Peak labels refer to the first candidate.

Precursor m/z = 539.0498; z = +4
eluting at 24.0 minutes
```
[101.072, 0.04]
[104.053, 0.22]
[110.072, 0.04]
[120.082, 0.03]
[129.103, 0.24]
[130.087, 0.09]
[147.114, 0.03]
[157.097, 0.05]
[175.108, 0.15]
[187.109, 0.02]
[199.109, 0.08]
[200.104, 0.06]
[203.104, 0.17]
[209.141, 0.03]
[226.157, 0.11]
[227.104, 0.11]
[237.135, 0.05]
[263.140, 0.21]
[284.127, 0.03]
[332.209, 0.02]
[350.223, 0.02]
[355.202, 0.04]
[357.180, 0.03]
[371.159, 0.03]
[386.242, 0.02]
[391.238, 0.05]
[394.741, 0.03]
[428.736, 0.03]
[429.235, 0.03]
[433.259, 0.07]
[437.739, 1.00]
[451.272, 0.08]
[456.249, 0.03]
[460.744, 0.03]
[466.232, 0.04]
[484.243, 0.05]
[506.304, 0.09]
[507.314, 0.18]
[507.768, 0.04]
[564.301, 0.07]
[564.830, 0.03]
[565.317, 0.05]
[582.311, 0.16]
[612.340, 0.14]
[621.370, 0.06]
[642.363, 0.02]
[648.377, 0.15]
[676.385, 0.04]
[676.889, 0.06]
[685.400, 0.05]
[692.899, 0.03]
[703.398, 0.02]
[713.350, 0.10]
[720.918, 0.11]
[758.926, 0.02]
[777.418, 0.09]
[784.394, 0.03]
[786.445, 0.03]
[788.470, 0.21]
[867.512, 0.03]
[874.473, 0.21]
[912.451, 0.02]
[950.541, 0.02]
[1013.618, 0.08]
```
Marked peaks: [(147.114, "y1"), (506.304, "y4"), (788.470, "y7"), (394.741, "y7++"), (1013.618, "y9"), (507.314, "y9++"), (564.830, "y10++"), (621.370, "y11++"), (685.400, "y12++"), (720.918, "y13++"), (786.445, "y14++"), (237.135, "b2"), (350.223, "b3"), (451.272, "b4"), (582.311, "b5"), (713.350, "b6"), (357.180, "b6++"), (784.394, "b7"), (912.451, "b8"), (129.103, "y1-H2O"), (130.087, "y1-NH3"), (391.238, "y3-H2O"), (676.385, "y12-H2O++"), (676.889, "y12-NH3++"), (332.209, "b3-H2O"), (433.259, "b4-H2O"), (564.301, "b5-H2O"), (209.141, "a2"), (642.363, "int PGKPYV"), (101.072, "immonium Q"), (104.053, "immonium M"), (110.072, "immonium H")]
Putative peptide: HVLTMMAQLDPKPGKPYVK
Probability correct: 0.99
Mods: none; Chemical formula: C98H161N25O25S2; Mass error: +7.6 ppm; Share of listed intensity explained: 43%; Cleavages seen: 12 of 18; From protein: Chemotaxis protein CheX (C3Y92_19280, A0A4P6HR95); Protein positions: 18-36; Precursor neutral mass: 2152.170 Da

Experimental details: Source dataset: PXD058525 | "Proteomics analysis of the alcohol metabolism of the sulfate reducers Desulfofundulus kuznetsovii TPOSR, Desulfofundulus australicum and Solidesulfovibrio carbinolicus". Experimental condition: material: cells; genotype: wild type; treatment: electron donor: methanol; dose: 20 mM; medium: sulfate basal medium with cobalt and vitamin B12; time: mid-exponential phase. Cleaved with trypsin. Spectra were acquired by HCD fragmentation; the instrument was Orbitrap Exploris 480.